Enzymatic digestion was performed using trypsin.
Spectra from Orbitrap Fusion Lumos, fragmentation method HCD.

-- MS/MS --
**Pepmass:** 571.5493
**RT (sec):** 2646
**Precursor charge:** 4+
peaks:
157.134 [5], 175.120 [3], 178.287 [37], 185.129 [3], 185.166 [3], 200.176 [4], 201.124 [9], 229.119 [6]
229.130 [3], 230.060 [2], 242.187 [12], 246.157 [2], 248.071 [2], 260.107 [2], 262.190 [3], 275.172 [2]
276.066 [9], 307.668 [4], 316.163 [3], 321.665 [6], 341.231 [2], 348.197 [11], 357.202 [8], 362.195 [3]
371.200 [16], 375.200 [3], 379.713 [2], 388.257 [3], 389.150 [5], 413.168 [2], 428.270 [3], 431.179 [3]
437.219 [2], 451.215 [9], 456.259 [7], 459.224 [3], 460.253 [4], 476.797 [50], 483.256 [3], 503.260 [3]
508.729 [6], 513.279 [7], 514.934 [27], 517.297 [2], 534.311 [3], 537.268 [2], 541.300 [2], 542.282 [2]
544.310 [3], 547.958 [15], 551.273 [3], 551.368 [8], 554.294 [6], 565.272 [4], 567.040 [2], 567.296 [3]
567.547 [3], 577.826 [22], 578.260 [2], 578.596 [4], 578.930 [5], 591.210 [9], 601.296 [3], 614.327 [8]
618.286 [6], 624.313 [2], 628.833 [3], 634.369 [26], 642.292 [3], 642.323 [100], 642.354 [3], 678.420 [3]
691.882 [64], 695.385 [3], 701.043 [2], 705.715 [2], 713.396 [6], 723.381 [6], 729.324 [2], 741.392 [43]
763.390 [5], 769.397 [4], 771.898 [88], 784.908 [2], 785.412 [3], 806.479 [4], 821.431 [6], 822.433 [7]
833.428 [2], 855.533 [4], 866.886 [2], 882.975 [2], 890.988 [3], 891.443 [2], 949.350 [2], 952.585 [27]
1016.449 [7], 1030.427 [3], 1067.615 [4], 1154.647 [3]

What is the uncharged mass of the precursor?
Using (m/z − 1.00728) × 4, the mass is 2282.168 Da.

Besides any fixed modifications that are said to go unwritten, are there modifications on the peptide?
Yes. Modification entry: carbamidomethylation on C8.

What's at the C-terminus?
That is lysine (K).

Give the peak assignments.
- LS internal, 201.124
- ID internal, 229.119
- KL internal, 242.187
- C(+57.02)D-28 internal, 248.071
- VC(+57.02) internal, 260.107
- y2, 275.172
- C(+57.02)D internal, 276.066
- b6^2+, 321.665
- b3, 341.231
- b7-18^2+, 362.195
- b7^2+, 371.200
- y3, 388.257
- EVC(+57.02) internal, 389.150
- y7^2+, 428.270
- DLSD internal, 431.179
- b8^2+, 451.215
- b4, 456.259
- y8^2+, 476.797
- b9^2+, 508.729
- b5, 513.279
- y13^3+, 514.934
- y4, 517.297
- y9^2+, 534.311
- y14^3+, 547.958
- b10^2+, 565.272
- parent-17^4+, 567.296
- parent-17^4+ 13C, 567.547
- y10^2+, 577.826
- a6, 614.327
- b6-18, 624.313
- y11^2+, 634.369
- b6, 642.323
- PPKLEL internal, 678.420
- y12^2+, 691.882
- a7, 713.396
- b7-18, 723.381
- b7, 741.392
- y13-17^2+, 763.390
- y13^2+, 771.898
- y14^2+, 821.431
- y7, 855.533
- y8, 952.585
- b9, 1016.449
- y9, 1067.615
- y10, 1154.647

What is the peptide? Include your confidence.
ARIDGEVC(+57.02)DLSDPPKLELQK 0.99